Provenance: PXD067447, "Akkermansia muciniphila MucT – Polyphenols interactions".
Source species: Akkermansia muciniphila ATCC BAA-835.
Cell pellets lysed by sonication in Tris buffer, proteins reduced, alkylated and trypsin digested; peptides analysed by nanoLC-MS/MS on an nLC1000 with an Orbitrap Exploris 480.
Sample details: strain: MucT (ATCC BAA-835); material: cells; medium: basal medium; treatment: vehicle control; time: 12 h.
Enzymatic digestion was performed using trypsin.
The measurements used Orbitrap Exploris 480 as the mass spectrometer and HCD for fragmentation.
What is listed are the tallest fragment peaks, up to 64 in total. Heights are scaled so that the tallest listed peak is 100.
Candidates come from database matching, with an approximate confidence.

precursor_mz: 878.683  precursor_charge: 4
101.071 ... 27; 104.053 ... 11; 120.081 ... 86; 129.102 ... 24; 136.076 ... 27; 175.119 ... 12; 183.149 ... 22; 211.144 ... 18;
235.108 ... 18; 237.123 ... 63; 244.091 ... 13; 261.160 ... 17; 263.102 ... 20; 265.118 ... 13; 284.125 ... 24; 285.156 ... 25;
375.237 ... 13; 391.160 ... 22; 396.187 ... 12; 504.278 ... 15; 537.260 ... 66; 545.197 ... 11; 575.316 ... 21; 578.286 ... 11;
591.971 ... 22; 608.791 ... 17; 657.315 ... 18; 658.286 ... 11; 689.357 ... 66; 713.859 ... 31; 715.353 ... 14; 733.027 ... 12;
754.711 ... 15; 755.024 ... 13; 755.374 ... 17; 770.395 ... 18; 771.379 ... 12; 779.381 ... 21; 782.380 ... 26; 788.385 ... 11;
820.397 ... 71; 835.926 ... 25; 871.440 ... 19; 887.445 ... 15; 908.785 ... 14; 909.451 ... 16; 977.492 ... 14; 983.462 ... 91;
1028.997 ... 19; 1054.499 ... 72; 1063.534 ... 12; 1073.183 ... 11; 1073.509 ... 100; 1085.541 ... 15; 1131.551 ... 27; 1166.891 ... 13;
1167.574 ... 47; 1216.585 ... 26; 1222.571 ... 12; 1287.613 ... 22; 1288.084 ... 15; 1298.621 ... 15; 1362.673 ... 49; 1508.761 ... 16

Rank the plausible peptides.
FDQNGLIPALAMDHITHEPLMLAYMNAESLR
Match confidence: 0.99

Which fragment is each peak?
Imm-Q 101.071
Imm-M 104.053
Imm-F 120.081
Imm-Y 136.076
y1 175.119
int(IP-CO) 183.149
int(IP) 211.144
a2 235.108
int(DQ) 244.091
b2 263.102
int(NGL) 285.156
y3 375.237
b3 391.160
y4 504.278
b5-NH3 545.197
y5 575.316
b6-NH3 658.286
y6 689.357
b21³⁺ 782.380
b7 788.385
y7 820.397
y24³⁺ 908.785
y8 983.462
y9 1054.499
y18²⁺ 1063.534
y10 1167.574
y11 1298.621
y24²⁺ 1362.673
y13 1508.761

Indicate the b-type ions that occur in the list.
b2, b3, b7 and b21.